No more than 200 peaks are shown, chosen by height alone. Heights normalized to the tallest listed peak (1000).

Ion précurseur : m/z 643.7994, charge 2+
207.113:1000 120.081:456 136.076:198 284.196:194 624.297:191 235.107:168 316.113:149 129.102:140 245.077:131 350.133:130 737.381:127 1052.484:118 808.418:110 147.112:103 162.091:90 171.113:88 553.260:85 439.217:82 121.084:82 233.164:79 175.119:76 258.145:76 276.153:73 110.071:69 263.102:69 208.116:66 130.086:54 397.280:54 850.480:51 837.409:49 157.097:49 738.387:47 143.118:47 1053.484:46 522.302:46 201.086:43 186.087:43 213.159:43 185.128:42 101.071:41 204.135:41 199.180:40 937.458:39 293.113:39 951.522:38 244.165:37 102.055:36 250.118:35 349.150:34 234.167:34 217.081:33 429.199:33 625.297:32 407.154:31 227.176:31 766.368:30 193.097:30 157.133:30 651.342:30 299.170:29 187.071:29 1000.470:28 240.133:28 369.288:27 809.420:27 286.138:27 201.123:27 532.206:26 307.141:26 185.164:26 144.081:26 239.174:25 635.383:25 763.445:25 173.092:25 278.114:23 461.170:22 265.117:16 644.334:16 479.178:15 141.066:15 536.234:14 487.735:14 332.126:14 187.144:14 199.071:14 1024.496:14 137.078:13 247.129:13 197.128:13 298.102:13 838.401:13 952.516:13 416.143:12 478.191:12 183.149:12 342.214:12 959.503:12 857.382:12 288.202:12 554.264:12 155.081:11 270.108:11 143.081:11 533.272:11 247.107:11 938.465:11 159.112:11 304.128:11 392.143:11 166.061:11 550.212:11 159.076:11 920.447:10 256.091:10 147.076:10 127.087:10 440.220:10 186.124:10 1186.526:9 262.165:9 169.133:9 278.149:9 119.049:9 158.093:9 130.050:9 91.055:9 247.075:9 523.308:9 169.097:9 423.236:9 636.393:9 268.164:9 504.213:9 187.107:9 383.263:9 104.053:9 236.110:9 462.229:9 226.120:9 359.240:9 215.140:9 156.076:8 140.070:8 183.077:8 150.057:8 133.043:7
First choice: SFDEAIANYEK [0.99]
Cleavages seen: 9 of 10
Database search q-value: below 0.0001
From protein: STI1 domain-containing protein (PANT1444_LOCUS3404, A0A7S0E4X2)
Residues: 250-260
Fragment annotation:
- immonium E, 102.055
- immonium F, 120.081
- immonium F isotope, 121.084
- y1-H2O, 129.102
- y1-NH3, 130.086
- immonium Y, 136.076
- immonium Y isotope, 137.078
- y1, 147.112
- int. AI-CO, 157.133
- int. AN-CO, 158.093
- int. EA-CO, 173.092
- int. EA-H2O, 183.077
- int. AI, 185.128
- int. AN, 186.087
- int. EA, 201.086
- a2, 207.113
- a2 isotope, 208.116
- int. DE-CO, 217.081
- b2, 235.107
- b2 isotope, 236.110
- int. DE, 245.077
- int. NY-CO, 250.118
- y2-H2O, 258.145
- int. FD, 263.102
- int. YE-CO, 265.117
- y2, 276.153
- int. NY, 278.114
- int. YE, 293.113
- int. DEA-H2O, 298.102
- int. IAN, 299.170
- int. DEA, 316.113
- b3-H2O, 332.126
- int. ANY, 349.150
- b3, 350.133
- int. FDE, 392.143
- int. NYE, 407.154
- int. DEAI, 429.199
- y3, 439.217
- y3 isotope, 440.220
- b4-H2O, 461.170
- int. ANYE, 478.191
- b4, 479.178
- b5-H2O, 532.206
- y4-NH3, 536.234
- b5, 550.212
- y4, 553.260
- y4 isotope, 554.264
- y5, 624.297
- y5 isotope, 625.297
- y6, 737.381
- y6 isotope, 738.387
- y7, 808.418
- y7 isotope, 809.420
- y8, 937.458
- y8 isotope, 938.465
- y9, 1052.484
- y9 isotope, 1053.484

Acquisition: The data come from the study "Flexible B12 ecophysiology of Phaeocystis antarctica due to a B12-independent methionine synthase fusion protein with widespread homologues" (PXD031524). Sample: Phaeocystis antarctica. The enzyme used for digestion was trypsin. Spectra were acquired on Q Exactive.